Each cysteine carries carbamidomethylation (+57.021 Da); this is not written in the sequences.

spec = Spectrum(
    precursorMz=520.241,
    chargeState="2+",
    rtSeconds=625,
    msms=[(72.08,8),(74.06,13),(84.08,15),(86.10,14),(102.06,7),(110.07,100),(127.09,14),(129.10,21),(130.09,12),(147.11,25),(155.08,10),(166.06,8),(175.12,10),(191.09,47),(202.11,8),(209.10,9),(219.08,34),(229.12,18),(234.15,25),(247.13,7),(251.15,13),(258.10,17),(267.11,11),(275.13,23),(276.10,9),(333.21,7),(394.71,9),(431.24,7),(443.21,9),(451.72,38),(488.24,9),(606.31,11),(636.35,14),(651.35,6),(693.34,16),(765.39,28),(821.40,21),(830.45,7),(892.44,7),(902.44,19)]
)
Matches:
1. M[Oxidation]AGASGSEVSK [0.99]
Modifications: oxidation on M1 | Calculated mass: 1038.4652 Da | Matched intensity: 41% | Bond coverage: 8 of 10 | Measured neutral mass: 1038.467 Da | Peptide ends: one end was not made by the enzyme
Peak annotations: 72.08 is V immonium, 84.08 is K-NH3 immonium, 102.06 is E immonium, 129.10 is y1-H2O, 130.09 is y1-NH3, 147.11 is y1, 155.08 is b2-CH4SO, 191.09 is a2, 219.08 is b2, 234.15 is y2, 276.10 is b3, 333.21 is y3, 488.24 is parent-CH4SO(2+), 606.31 is y6, 693.34 is y7, 821.40 is y9, 892.44 is y10

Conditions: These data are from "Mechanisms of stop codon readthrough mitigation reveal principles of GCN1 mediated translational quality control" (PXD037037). Species listed for the study: Caenorhabditis elegans and Homo sapiens. Proteolysis was carried out with trypsin. Recorded with HCD fragmentation (instrument: Q Exactive HF).